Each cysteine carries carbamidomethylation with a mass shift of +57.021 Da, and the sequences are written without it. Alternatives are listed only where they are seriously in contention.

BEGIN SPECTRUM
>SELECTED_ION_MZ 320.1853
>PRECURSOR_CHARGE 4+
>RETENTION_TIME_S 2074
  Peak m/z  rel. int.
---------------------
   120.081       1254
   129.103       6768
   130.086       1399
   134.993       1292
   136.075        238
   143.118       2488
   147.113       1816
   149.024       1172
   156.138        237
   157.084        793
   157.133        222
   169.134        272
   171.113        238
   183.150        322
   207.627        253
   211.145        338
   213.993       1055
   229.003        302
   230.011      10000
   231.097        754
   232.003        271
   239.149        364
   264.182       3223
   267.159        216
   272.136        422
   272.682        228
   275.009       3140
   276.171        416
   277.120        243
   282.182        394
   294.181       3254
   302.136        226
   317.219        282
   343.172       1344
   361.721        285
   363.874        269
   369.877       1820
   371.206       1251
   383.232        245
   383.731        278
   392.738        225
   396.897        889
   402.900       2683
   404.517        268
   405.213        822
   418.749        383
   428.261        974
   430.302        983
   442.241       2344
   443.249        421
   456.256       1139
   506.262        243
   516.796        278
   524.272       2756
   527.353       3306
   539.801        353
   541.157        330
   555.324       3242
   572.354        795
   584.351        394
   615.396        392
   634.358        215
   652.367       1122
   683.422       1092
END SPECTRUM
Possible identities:
  AVRDALKTEFK, probability 99%
Calculated mass: 1276.7139 Da; Mass error: -1.4 ppm; Explained intensity: 47%; Source protein: ATP synthase F(1) complex subunit epsilon, mitochondrial (ATP5F1E, P56381); Taxon: Homo sapiens; Neutral mass: 1276.712 Da
Annotated peaks: 129.103 -> y1-H2O; 294.181 -> y2; 524.272 -> y4; 402.900 -> y10^3; 143.118 -> a2; 442.241 -> b4; 369.877 -> y9^3; 147.113 -> y1; 130.086 -> y1-NH3; 343.172 -> int(RDA); 120.081 -> F immonium; 371.206 -> int(VRD); 456.256 -> int(RDAL); 652.367 -> y5; 428.261 -> b8^2; 405.213 -> y3-H2O; 276.171 -> y2-H2O; 418.749 -> y7^2; 383.232 -> y6^2; 506.262 -> y4-H2O; 171.113 -> b2; 634.358 -> y5-H2O

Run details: The biological material was derived from Homo sapiens. Digest: trypsin. The fragmentation method was HCD.